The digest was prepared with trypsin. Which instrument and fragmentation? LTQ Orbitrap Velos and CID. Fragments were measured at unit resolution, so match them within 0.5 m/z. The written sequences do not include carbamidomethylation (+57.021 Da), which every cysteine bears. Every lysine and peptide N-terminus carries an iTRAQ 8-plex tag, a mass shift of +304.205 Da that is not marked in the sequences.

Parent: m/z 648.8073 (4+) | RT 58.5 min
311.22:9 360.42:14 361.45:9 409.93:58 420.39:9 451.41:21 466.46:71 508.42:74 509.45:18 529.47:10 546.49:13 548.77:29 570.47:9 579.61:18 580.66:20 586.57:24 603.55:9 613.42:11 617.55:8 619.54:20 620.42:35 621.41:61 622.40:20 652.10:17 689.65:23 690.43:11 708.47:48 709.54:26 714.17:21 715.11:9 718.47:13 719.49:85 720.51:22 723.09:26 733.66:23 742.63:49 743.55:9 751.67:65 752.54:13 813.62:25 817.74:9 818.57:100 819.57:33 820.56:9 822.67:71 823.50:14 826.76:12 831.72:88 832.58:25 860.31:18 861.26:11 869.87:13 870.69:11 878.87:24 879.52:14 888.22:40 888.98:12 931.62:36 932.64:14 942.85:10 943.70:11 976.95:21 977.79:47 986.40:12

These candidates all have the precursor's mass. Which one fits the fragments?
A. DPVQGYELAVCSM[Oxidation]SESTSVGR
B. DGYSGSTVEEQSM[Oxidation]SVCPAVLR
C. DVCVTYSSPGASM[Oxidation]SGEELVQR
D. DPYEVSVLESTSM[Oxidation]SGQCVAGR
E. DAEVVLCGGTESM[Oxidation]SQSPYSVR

E = DAEVVLCGGTESM[Oxidation]SQSPYSVR. b and y ions matched in the spectrum: 2 for A, 5 for B, 2 for C, 2 for D and 14 for E.

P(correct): 99%
Assigned peaks:
- b1, 420.39
- y10^2, 579.61
- b3, 620.42
- y5, 621.41
- y5 13C, 622.40
- y6, 708.47
- y6 13C, 709.54
- b11^2, 718.47
- b4, 719.49
- b4 13C, 720.51
- y13^2, 723.09
- y14^2, 751.67
- b5, 818.57
- b5 13C, 819.57
- y15^2, 831.72
- y16^2, 888.22
- b6, 931.62
- b6 13C, 932.64